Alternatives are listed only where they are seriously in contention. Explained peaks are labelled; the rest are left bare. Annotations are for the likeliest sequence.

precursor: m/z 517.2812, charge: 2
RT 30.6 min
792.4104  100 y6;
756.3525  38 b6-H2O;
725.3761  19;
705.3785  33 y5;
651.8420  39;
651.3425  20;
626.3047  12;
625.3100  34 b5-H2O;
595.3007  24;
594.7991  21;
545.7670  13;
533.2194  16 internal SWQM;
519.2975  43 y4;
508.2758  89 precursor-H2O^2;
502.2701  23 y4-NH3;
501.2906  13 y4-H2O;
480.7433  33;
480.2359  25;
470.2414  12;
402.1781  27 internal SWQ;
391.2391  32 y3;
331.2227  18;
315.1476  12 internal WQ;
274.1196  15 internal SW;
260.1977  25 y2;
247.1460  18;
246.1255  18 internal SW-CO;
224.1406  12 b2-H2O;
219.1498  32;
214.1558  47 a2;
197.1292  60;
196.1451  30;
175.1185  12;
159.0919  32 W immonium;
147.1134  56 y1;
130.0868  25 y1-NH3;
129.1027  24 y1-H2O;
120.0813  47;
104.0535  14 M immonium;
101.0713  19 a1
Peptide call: QLSWQMIK, probability 99%
Mods: none
Monoisotopic mass: 1032.5426 Da
Error: +5.0 ppm
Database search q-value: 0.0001
Protein match: Diguanylate cyclase (GGDEF) domain-containing protein (SAMN02745219_02483, A0A1M6J154)
Location: 210-217

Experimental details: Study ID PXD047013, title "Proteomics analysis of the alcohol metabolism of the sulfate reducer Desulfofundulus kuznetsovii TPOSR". The biological source of the sample is Desulfofundulus sp. TPOSR. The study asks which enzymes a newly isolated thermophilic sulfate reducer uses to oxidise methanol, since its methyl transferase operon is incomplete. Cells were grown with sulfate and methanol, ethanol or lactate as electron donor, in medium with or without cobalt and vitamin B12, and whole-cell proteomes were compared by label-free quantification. Recorded for this sample: strain: TPOSR (DSM 110707); genome: GCF_011393055.1; material: cells; treatment: lactate (20 mM) as electron donor; time: mid-exponential phase. Protease used: trypsin. Instrument: Orbitrap Exploris 480, HCD.